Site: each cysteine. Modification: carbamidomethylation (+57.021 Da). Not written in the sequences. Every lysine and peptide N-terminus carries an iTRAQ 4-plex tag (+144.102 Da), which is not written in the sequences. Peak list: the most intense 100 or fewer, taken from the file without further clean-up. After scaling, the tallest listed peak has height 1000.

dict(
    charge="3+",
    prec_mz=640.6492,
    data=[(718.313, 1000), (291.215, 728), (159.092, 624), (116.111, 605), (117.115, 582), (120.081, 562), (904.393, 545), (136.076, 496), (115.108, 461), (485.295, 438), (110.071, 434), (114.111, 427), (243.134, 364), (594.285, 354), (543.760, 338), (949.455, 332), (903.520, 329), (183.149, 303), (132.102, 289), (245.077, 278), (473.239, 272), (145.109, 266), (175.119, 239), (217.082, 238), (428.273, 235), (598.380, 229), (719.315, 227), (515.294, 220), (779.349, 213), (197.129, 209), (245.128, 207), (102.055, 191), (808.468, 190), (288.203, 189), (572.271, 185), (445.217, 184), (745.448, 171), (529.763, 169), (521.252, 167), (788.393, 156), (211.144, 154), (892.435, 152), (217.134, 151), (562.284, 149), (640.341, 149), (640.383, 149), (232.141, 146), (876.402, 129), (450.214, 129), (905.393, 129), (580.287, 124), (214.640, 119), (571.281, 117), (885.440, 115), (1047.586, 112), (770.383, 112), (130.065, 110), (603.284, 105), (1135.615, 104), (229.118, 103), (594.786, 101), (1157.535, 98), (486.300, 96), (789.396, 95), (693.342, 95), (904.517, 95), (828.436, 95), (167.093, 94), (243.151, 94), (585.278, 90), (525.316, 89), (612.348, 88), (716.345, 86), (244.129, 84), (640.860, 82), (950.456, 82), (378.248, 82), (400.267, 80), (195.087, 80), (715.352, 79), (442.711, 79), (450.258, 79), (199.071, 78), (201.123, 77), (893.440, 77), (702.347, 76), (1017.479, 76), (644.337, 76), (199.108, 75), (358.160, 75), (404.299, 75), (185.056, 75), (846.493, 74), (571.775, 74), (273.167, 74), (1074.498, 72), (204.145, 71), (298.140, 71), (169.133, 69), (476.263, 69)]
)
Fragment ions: reporter ion 116.111 | reporter ion 117.115 | imm. F 120.081 | reporter ion 115.108 | imm. H 110.071 | reporter ion 114.111 | y2-H2O 243.134 | b11^2 594.285 | b10^2 543.760 | b9 949.455 | y1 132.102 | int. PFLD 473.239 | whole tag 145.109 | b7 779.349 | imm. E 102.055 | b4 521.252 | b8 892.435 | b1 232.141 | b3 450.214 | b11^2 iso1 594.786 | b8-CH4SO 828.436 | b11-H2O^2 585.278 | b13^2 716.345 | b9 iso1 950.456 | b7-CH4SO 715.352 | b8 iso1 893.440 | y3-H2O 358.160 | a1 204.145
Putative peptide: SM(+15.99)AASGNLGHTPFLDEL (very high)
Elemental formula: C80[13C]3H130N21[15N]O28S
Precursor mass error: +2.1 ppm
Share of listed intensity explained: 36%
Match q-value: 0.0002
Source protein: Cytochrome b-c1 complex subunit 2, mitochondrial (Uqcrc2, Q9DB77)
Organism: Mus musculus
Observed mass: 1918.926 Da
Order not shown by the fragments: M2-A3, S5-N7, P12-F13, L14-E16

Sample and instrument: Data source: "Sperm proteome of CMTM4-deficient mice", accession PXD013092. In terms of species, the sample is from Mus musculus. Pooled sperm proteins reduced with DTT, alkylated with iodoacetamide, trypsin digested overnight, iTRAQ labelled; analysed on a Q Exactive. Conditions of this sample: material: sperm; itraq mix: Cmtm4 knockout and wild type. The sample was digested using trypsin. Recorded on Q Exactive.